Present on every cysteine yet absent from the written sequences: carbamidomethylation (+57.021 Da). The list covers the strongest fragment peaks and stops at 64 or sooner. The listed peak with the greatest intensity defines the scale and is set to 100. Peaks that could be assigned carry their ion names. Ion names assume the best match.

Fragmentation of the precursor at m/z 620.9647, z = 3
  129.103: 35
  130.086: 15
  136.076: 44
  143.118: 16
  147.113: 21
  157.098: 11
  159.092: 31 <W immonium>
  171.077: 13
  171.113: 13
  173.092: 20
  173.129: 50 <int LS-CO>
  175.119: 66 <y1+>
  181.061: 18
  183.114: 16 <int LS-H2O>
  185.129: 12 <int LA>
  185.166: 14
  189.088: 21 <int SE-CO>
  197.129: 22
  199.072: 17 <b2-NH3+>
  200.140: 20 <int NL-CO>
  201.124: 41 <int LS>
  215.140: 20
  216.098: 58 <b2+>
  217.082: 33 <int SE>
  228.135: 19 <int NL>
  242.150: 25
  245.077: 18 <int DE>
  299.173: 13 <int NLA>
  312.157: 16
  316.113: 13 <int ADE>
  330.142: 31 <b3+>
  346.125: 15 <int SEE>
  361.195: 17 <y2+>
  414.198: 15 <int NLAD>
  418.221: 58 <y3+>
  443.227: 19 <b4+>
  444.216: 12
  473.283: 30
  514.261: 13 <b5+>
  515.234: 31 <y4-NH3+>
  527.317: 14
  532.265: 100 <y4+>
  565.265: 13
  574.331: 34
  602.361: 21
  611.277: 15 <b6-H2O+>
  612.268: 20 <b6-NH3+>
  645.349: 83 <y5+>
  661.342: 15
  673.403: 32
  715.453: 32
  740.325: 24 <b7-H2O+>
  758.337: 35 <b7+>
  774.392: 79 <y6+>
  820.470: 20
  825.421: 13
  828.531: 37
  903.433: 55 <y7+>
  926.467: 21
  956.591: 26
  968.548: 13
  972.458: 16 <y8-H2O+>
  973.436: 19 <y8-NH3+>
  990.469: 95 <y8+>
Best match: SQNLADELSEELNGWR (prob. 99%)
Modifications: none
Error: +3.9 ppm
Matched intensity: 65%
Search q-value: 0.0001
Residues the ladder does not order: S1-Q2, D6-E7

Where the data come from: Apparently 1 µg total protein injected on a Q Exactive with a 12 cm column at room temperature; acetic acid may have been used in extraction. For digestion, trypsin was used. The technique used to fragment the peptides was HCD.